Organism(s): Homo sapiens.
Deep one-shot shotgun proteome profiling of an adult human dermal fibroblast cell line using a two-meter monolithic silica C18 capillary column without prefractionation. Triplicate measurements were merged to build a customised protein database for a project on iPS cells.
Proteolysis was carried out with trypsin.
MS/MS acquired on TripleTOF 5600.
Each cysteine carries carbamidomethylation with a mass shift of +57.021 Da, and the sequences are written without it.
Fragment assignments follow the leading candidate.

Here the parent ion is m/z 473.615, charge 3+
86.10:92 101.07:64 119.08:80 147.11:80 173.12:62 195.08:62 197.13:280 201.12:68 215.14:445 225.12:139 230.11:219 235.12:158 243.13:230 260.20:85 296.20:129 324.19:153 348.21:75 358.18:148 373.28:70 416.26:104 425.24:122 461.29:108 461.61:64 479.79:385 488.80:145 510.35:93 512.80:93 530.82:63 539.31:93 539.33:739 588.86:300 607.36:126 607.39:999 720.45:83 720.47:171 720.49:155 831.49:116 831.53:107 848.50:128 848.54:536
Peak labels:
147.11	y1
260.20	y2
373.28	y3
510.35	y4
607.39	y5
720.47	y6
848.54	y7
488.80	y8++
539.33	y9++
588.86	y10++
243.13	b2
416.26	y7-NH3++
530.82	y9-NH3++
225.12	b2-H2O
324.19	b3-H2O
425.24	b4-H2O
215.14	a2
201.12	VT internal
230.11	TQ internal
235.12	PH internal
461.29	LPHL internal
86.10	imm. L/I
101.07	imm. Q
Proposed peptide: ELVTQQLPHLLK [almost certain, 99%]
PTMs: none | Elemental formula: C65H111N17O18 | Share of listed intensity explained: 70% | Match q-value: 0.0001 | Protein's organism: Homo sapiens | Neutral mass: 1417.823 Da | Stretches of unproven order: E1-L2